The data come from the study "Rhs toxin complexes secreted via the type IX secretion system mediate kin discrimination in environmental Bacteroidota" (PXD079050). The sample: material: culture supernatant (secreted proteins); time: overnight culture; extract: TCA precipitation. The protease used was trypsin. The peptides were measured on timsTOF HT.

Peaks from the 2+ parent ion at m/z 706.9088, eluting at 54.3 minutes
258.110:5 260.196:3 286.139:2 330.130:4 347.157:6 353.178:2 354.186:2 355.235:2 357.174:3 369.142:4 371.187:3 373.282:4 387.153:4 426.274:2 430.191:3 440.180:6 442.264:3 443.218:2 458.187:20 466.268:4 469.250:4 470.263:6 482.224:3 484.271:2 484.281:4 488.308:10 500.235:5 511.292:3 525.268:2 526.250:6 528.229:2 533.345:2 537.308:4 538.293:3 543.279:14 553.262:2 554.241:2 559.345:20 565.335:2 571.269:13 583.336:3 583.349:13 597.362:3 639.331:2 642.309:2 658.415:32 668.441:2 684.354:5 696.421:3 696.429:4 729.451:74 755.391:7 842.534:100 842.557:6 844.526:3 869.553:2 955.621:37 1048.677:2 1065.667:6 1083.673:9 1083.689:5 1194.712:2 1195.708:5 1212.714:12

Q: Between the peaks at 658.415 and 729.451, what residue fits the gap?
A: A residue mass of 71.037, that of alanine (A), matches the observed gap of 71.036.

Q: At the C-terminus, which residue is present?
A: K = lysine.

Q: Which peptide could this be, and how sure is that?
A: AEEQILAVADLIK
Estimated confidence: 0.99

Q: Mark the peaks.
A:
ion	m/z
y2	260.20
y3	373.28
y4	488.31
y5	559.35
y6	658.42
y7	729.45
y8	842.53
y9	955.62
y10	1083.67
y11	1212.71
b3	330.13
b4	458.19
b5	571.27
b6	684.35
b7	755.39
y10-H2O	1065.67
y10-H2O^2	533.35
y11-H2O	1194.71
y11-NH3	1195.71
b4-H2O	440.18
b5-H2O	553.26
b5-NH3	554.24
a4	430.19
a5	543.28
int. EQ	258.11
int. VAD	286.14
int. QIL	355.24
int. AVAD	357.17
int. EEQ-H2O	369.14
int. EEQ	387.15
int. EEQI	500.24

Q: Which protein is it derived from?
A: Isoleucine--tRNA ligase (ileS, A0A3M7TE46), residues 928 to 940.